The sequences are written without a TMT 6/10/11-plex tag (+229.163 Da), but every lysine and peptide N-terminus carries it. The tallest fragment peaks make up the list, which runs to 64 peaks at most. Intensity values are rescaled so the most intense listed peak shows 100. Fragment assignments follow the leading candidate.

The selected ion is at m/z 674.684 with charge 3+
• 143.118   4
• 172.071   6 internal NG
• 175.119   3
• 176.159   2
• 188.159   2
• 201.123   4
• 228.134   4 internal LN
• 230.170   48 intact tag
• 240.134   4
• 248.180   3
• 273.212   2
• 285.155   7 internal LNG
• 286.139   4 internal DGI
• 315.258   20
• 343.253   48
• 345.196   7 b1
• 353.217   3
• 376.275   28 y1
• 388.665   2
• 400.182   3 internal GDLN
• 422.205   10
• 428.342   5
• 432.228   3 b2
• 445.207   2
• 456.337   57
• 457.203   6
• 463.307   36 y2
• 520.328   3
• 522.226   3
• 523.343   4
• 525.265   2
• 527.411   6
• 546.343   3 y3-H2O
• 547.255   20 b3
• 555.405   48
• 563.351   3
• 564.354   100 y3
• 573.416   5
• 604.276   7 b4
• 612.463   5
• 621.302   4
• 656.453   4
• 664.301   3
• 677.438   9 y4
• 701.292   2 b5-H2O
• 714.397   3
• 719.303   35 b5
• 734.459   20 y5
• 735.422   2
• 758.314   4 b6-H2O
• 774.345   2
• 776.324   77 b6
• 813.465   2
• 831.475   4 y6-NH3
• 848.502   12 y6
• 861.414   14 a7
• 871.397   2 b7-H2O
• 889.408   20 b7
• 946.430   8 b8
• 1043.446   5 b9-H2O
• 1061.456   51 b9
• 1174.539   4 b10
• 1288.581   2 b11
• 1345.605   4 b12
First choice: DSDGDGIGDLNGITSK
Confidence in the match: 0.99
Mods: only the fixed ones
Theoretical neutral mass: 2021.0319 Da
Matched intensity: 67%
Order not shown by the fragments: none

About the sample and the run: The origin of the sample is Drosophila melanogaster. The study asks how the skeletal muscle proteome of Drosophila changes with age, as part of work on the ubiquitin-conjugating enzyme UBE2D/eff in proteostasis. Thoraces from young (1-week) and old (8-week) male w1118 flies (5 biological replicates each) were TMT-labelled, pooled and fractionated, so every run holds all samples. Sample details: run type: fraction series; strain: w1118; material: thorax (skeletal muscle), male; mixed conditions: age 1 week and 8 weeks; fraction: 4. Digested with trypsin. Instrument: Orbitrap Fusion, HCD.